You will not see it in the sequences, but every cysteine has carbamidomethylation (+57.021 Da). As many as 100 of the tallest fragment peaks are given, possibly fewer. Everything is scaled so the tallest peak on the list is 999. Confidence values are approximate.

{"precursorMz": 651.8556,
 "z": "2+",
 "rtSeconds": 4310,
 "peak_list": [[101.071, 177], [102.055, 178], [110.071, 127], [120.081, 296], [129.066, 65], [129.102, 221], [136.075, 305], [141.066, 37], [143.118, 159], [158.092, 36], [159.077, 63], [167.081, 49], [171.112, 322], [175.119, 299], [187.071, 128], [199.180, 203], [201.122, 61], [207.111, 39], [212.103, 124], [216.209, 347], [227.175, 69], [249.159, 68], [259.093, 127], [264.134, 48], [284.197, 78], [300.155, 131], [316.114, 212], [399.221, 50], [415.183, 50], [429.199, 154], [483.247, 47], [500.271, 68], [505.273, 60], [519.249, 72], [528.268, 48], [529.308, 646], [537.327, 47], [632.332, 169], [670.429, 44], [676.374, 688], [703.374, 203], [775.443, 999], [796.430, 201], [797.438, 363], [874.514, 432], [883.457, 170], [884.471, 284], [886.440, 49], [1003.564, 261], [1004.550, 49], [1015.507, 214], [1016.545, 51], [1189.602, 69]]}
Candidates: {"LGQ[Deamidated]EVVFPGVTR": 0.99}
Calculated mass: 1301.6980 Da
Error: -1.0 ppm
Share of listed intensity explained: 57%
Bond coverage: 7 of 11
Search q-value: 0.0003
From protein: Phosphoglycerate kinase (pgk, A0AAX1K193)
Taxon: Streptococcus mutans
Order not shown by the fragments: L1-G2, P8-T11
Peak annotations: y7 at 775.443, y6 at 676.374, y5 at 529.308, y8 at 874.514, b2 at 171.112, y1 at 175.119, immonium F at 120.081, y9 at 1003.564, int GQ[Deamidated]E at 316.114, immonium E at 102.055, a2 at 143.118, b4 at 429.199, b3 at 300.155, int GQ[Deamidated] at 187.071, int Q[Deamidated]E at 259.093, a5 at 500.271, int GQ[Deamidated]-CO at 159.077, int VT at 201.122, int GQ[Deamidated]EV at 415.183, b5 at 528.268, y1-NH3 at 158.092

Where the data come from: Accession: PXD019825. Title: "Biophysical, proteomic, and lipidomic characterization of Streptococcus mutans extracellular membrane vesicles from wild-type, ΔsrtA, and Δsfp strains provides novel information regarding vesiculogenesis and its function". The sample originates from Streptococcus mutans serotype C. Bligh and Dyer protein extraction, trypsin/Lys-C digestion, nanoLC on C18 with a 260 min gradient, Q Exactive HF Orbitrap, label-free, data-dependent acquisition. Protease for the digest: trypsin. Instrument | Q Exactive HF.